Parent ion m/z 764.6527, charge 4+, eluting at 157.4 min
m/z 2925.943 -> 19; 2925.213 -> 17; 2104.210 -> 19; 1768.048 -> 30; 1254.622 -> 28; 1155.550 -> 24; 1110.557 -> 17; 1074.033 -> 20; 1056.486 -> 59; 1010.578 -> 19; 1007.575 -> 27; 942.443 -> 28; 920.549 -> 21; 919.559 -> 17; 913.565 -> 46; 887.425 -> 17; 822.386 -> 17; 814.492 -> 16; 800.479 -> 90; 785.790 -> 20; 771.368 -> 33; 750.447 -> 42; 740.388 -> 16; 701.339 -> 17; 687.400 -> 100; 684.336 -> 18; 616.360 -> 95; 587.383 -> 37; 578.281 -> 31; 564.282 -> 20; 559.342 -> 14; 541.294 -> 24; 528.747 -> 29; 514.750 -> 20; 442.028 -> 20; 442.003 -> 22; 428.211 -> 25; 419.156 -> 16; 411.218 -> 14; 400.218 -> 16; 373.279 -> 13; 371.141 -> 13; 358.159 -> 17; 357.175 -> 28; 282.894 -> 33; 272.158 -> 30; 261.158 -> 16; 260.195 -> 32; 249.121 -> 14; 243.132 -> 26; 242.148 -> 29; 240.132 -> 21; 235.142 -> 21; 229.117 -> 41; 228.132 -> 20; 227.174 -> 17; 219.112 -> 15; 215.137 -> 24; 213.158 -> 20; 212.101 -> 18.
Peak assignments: {"y2": 260.20, "y3": 373.28, "y5": 559.34, "y6": 616.36, "y7": 687.40, "y8": 800.48, "y9": 913.57, "b9": 942.44, "b10": 1056.49, "b10²⁺": 528.75, "b11": 1155.55, "b11²⁺": 578.28, "b12": 1254.62, "b15²⁺": 771.37, "internal LAG": 242.15, "internal GADI": 357.18, "internal VEE": 358.16, "internal TGEM": 419.16}
Matches:
#1 FPSHTIMAGNVVTGEMVEELILAGADIIK - 0.90
Mods: none | Error: +1.5 ppm | Bonds covered: 12 of 28 | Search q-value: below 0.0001

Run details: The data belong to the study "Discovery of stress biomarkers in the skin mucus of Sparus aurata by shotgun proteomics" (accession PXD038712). Sample organism: Sparus aurata. Sample conditions: material: skin mucus; treatment: hypoxia. Cleaved with trypsin. Instrument | Q Exactive.